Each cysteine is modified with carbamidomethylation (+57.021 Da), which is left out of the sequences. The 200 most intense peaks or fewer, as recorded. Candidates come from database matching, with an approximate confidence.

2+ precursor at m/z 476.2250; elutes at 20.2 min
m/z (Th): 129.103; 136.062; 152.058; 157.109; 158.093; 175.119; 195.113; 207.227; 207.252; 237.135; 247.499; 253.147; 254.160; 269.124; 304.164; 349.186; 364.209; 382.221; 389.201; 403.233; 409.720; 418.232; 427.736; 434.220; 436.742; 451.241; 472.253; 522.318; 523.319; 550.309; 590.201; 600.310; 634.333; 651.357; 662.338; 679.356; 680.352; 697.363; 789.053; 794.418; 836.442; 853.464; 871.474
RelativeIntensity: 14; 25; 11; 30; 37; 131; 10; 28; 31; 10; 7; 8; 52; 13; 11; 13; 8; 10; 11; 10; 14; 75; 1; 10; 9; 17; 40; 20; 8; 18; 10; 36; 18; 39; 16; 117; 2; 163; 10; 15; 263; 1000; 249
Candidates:
1. RPQS[Phospho]VER (high)
PTMs: phosphorylation on S4 | Theoretical neutral mass: 950.4335 Da | Precursor error: +2.1 ppm | Explained intensity: 27% | Bonds covered: 5 of 6 | Source protein: Etoposide-induced protein 2.4 (Ei24, Q61070) | Position in protein: 53-59 | Species: Mus musculus | Measured neutral mass: 950.435 Da | Order not shown by the fragments: R1-P2
Annotation:
y1: 175.119
y2: 304.164
y3: 403.233
b2: 254.160
b3: 382.221
y1-H2O: 157.109
y1-NH3: 158.093
y4-H3PO4: 472.253
y5-H3PO4: 600.310
y6-H3PO4: 697.363
y6-H3PO4(2+): 349.186
b2-NH3: 237.135
b3-H2O: 364.209
b4-H3PO4: 451.241
b5-H3PO4: 550.309
b6-H3PO4: 679.356

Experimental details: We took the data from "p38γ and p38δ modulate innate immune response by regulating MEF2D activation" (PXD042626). Origin (species): Mus musculus. Peptides were produced with trypsin as the protease. MS/MS acquired on Q Exactive HF.